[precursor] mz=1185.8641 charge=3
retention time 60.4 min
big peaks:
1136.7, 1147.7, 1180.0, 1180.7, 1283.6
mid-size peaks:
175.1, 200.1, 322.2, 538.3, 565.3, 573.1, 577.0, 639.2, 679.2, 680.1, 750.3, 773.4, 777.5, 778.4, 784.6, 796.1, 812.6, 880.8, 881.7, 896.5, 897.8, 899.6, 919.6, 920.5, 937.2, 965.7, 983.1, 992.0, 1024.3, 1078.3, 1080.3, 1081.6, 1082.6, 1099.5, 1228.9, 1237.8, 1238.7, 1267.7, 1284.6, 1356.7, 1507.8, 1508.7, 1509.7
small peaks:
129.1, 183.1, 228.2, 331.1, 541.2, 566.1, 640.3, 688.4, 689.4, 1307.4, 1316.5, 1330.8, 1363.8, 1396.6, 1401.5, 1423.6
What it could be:
- DRWDEAGPATALPSSAGPGQ[+0.9840]GHEADGQWATSEFR: moderate, 75%
Identified fragments: 1180.0 precursor-H2O³⁺ | 1136.7 y22²⁺ or b23-NH3²⁺ | 1180.7 b24²⁺ | 1147.7 y33³⁺ | 1283.6 b12 | 965.7 y18²⁺ | 1081.6 y9 | 1237.8 b25²⁺ | 937.2 y17²⁺ | 1284.6 b12 isotope | 1082.6 y9 isotope | 1099.5 b10 | 175.1 y1 | 796.1 y14²⁺ or y23³⁺ | 1024.3 y8 | 1228.9 y24²⁺ or b25-H2O²⁺ | 896.5 y7 | 1267.7 y11 | 773.4 b6 | 573.1 b4 | 639.2 y5 | 322.2 y2 | 538.3 y4 | 1330.8 b27²⁺ | 1396.6 y12 | 1423.6 b28²⁺

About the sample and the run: In terms of species, the sample is from Mus musculus. The sample: strain: TX1072 female embryonic stem cell line or derived clone; material: embryonic stem cell nuclear extract; extract: anti-FLAG immunoprecipitation, on-bead digest. Protein cleavage by trypsin. MS2 spectra: HCD, acquired on Orbitrap Fusion. Fragment m/z values are accurate only to about 0.5.